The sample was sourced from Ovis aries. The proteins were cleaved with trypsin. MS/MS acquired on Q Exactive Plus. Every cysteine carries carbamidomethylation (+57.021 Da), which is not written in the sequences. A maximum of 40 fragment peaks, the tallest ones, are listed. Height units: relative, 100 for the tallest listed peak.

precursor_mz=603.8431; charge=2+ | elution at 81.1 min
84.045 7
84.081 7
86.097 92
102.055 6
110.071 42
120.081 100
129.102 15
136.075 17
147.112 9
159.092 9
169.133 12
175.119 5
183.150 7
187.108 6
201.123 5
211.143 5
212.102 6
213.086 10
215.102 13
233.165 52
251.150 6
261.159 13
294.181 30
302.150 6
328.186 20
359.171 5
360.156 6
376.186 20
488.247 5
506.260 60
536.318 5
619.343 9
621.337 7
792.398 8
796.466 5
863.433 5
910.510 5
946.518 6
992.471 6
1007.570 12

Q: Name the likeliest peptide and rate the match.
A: {"FIDVLIPDFK": 0.99}

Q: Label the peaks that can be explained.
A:
147.11	y1
294.18	y2
506.26	y4
619.34	y5
946.52	y8
261.16	b2
376.19	b3
129.10	y1-H2O
488.25	y4-H2O
233.17	a2
183.15	internal-IP-CO
187.11	internal-DV-CO
211.14	internal-IP
213.09	internal-PD
215.10	internal-DV
328.19	internal-IDV
360.16	internal-PDF
84.08	imm K-NH3
86.10	imm L/I
120.08	imm F